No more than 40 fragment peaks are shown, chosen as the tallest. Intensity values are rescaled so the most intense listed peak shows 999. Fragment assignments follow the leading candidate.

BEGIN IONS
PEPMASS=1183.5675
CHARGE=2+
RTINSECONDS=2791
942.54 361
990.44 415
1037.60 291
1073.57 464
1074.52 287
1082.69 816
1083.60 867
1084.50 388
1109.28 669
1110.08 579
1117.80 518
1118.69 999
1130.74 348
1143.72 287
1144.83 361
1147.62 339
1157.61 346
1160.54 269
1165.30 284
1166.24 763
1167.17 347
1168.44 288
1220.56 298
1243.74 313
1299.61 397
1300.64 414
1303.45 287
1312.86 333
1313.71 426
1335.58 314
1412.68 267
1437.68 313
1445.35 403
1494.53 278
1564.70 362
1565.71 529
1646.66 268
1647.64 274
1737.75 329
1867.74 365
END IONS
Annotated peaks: 1082.69 [b21++], 1083.60 [y21++], 1168.44 [y13], 1299.61 [y14], 1335.58 [b11], 1412.68 [y15], 1564.70 [b14], 1646.66 [y17], 1647.64 [y17 iso1]
Likeliest peptide: SLWIGYSFLMHTGAGDQGGGQAL
ID confidence: 0.90
Modifications: none; Chemical formula: C106H156N28O32S; Monoisotopic mass: 2365.1161 Da; Mass error: +1.8 ppm; Matched intensity: 23%; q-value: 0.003; Protein: Collagen alpha-4(IV) chain (COL4A4, P53420); Cleavage: one end was not made by the enzyme

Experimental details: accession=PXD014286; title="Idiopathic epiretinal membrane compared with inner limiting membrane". Source species: Homo sapiens. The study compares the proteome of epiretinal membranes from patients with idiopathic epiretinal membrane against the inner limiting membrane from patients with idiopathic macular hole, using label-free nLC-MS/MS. Digestion enzyme: trypsin. MS2 spectra: CID, acquired on Orbitrap Fusion. Fragment masses are of low resolution, good to about 0.5 m/z.